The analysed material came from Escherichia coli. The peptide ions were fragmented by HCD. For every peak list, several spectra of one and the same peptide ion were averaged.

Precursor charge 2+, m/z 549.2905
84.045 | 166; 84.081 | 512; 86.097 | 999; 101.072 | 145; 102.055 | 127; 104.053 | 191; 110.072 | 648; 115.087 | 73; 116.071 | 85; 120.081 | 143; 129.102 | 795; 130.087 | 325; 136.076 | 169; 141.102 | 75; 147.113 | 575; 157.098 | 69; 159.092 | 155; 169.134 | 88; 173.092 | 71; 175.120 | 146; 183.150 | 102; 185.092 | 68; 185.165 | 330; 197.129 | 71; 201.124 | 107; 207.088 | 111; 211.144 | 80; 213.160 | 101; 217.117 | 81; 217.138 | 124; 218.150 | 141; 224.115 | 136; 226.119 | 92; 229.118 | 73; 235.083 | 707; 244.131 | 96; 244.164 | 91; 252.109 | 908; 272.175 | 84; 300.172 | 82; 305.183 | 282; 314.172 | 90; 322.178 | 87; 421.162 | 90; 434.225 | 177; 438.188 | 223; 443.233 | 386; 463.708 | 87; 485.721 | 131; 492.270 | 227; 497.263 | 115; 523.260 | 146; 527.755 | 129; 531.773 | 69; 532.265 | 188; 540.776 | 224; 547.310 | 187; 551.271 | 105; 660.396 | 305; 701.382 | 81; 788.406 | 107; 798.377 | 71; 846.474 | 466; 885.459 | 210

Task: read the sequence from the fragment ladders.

The neutral mass calculated from the precursor m/z 549.2905 and charge 2+ is 1096.566 Da.

y ladder from the C-terminus, baseline water + proton = 19.018:
y1 147.113: +128.095 = K
y2 218.150: +71.037 = A
y3 305.183: +87.033 = S
y4 434.225: +129.042 = E
y5 547.310: +113.085 = L/I
y6 660.396: +113.086 = L/I
y7 846.474: +186.078 = W
Whole peptide (MH+) minus the last y ion: 251.10 = possibly H + N (order not shown)

b series, read from the N-terminus, beginning at a proton (1.007):
b2 252.109: +251.102 = possibly H + N (order not shown)
b3 438.188: +186.079 = W
b4 551.271: +113.083 = L/I

These steps get as far as {251.102}WLLESAK, leaving the gaps open. L is written for L/I.

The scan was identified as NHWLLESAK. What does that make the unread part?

The gap of 251.102 is NH, calculated 251.102.
The peptide's calculated mass is 1096.567 Da.

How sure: 99%
Fragment annotation:
84.045  immonium E-H2O
84.081  immonium K-NH3
86.097  immonium L/I
102.055  immonium E
110.072  immonium H
129.102  y1-H2O
130.087  y1-NH3
147.113  y1
159.092  immonium W
201.124  y2-NH3
218.150  y2
224.115  a2
235.083  b2-NH3
252.109  b2
272.175  internal WL-CO
300.172  internal WL
305.183  y3
421.162  b3-NH3
434.225  y4
438.188  b3
492.270  y8 2+
540.776  p-NH3 2+
547.310  y5
551.271  b4
660.396  y6
846.474  y7